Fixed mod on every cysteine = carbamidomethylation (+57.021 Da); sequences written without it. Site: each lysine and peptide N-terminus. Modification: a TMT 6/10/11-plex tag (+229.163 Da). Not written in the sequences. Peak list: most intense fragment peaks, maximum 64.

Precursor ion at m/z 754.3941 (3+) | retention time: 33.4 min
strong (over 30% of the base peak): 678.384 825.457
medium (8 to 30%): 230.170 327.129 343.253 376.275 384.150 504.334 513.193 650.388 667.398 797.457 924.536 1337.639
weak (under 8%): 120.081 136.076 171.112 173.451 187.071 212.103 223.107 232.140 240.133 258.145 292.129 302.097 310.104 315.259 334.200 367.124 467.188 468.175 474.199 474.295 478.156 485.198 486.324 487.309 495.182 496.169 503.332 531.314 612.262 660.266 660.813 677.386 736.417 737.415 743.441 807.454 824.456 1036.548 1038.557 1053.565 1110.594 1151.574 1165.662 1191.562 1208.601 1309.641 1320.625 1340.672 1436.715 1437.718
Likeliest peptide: LMGFFPNDGEVASYQK (prob. 99%)
Calculated monoisotopic mass: 2260.1604 Da
Error: +0.0 ppm
Intensity explained: 87%
Backbone bonds with an ion: 13 of 15
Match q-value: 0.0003
Measured neutral mass: 2260.160 Da
Peak identities: 825.457 [b5+] | 678.384 [b4+] | 504.334 [y2+] | 376.275 [y1+] | 667.398 [y3+] | 327.129 [PND internal] | 1337.639 [b10+] | 513.193 [PNDGE internal] | 797.457 [a5+] | 230.170 [tag ion] | 650.388 [a4+] | 343.253 [b1+] | 924.536 [y6+] | 384.150 [PNDG internal] | 531.314 [b3+] | 1151.574 [b8+] | 212.103 [PN internal] | 136.076 [imm. Y] | 487.309 [y2-NH3+] | 1036.548 [b7+] | 474.295 [b2+] | 120.081 [imm. F] | 315.259 [a1+] | 1208.601 [b9+] | 1309.641 [a10+] | 187.071 [GE internal] | 1110.594 [y8+] | 302.097 [DGE internal] | 474.199 [FPND internal] | 612.262 [PNDGEV internal] | 1053.565 [y7+] | 334.200 [y3++] | 240.133 [VAS-H2O internal] | 171.112 [VA internal] | 1320.625 [b10-NH3+] | 736.417 [y4-H2O+] | 1191.562 [b9-NH3+] | 292.129 [YQ internal] | 486.324 [y2-H2O+] | 258.145 [VAS internal] | 1437.718 [b11+ isotope] | 1436.715 [b11+]

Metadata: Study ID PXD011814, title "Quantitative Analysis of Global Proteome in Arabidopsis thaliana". Source species: Arabidopsis thaliana. Liquid nitrogen grinding, urea lysis, TCA precipitation, trypsin digestion, TMT 6-plex labelling, high pH RP-HPLC into 18 fractions, nanoLC-MS/MS on Q Exactive with EASY-nLC 1000. Enzyme used for proteolysis: trypsin. Fragmentation by HCD; spectra measured on Q Exactive.